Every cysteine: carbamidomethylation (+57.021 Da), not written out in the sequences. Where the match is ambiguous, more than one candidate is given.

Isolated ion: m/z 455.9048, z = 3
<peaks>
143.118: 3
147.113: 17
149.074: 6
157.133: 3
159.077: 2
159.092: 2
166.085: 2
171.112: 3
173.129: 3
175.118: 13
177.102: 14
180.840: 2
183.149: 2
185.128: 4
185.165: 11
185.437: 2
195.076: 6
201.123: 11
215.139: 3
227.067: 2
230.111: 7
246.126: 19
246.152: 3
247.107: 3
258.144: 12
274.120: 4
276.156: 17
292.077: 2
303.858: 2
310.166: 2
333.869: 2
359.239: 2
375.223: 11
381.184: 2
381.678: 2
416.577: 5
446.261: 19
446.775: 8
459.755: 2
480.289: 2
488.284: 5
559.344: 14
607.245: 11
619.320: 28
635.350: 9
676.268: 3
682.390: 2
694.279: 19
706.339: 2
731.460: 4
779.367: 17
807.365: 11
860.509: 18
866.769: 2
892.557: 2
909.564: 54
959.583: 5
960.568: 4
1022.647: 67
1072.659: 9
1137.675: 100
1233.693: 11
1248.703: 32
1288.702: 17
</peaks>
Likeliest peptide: GYRDDSLLAVEK (secure)
Chemical formula: C59H96N16O21
Monoisotopic mass: 1364.6936 Da
Cleavages seen: 7 of 11
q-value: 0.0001
From protein: Cytoplasmic tRNA 2-thiolation protein 1 (tut-1, O76365)
Organism: Caenorhabditis elegans
Order taken from the database: G1-D5
Annotated peaks:
<peaks>
143.118: 3 <none>
147.113: 17 <y1>
149.074: 6 <none>
157.133: 3 <none>
159.077: 2 <none>
159.092: 2 <none>
166.085: 2 <none>
171.112: 3 <none>
173.129: 3 <none>
175.118: 13 <none>
177.102: 14 <none>
180.840: 2 <none>
183.149: 2 <none>
185.128: 4 <none>
185.165: 11 <none>
185.437: 2 <none>
195.076: 6 <none>
201.123: 11 <none>
215.139: 3 <none>
227.067: 2 <none>
230.111: 7 <none>
246.126: 19 <none>
246.152: 3 <none>
247.107: 3 <none>
258.144: 12 <y2-18>
274.120: 4 <none>
276.156: 17 <y2>
292.077: 2 <none>
303.858: 2 <none>
310.166: 2 <none>
333.869: 2 <none>
359.239: 2 <none>
375.223: 11 <y3>
381.184: 2 <none>
381.678: 2 <none>
416.577: 5 <none>
446.261: 19 <y4>
446.775: 8 <none>
459.755: 2 <none>
480.289: 2 <none>
488.284: 5 <none>
559.344: 14 <y5>
607.245: 11 <b5>
619.320: 28 <none>
635.350: 9 <none>
676.268: 3 <b6-18>
682.390: 2 <none>
694.279: 19 <b6>
706.339: 2 <none>
731.460: 4 <none>
779.367: 17 <a7>
807.365: 11 <b7>
860.509: 18 <none>
866.769: 2 <none>
892.557: 2 <none>
909.564: 54 <none>
959.583: 5 <none>
960.568: 4 <none>
1022.647: 67 <none>
1072.659: 9 <none>
1137.675: 100 <none>
1233.693: 11 <none>
1248.703: 32 <none>
1288.702: 17 <none>
</peaks>

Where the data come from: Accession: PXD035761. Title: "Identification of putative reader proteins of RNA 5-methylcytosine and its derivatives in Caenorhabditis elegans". Derived from Caenorhabditis elegans. Sample details: material: whole worm lysate, RNA bait pulldown; time: gravid adult; medium: NGM plates with E. coli HB101. Proteins were digested with trypsin. The spectra were recorded on Q Exactive. These are deconvoluted peaks, so an ion of higher charge, the precursor included, can appear at its 1+ m/z.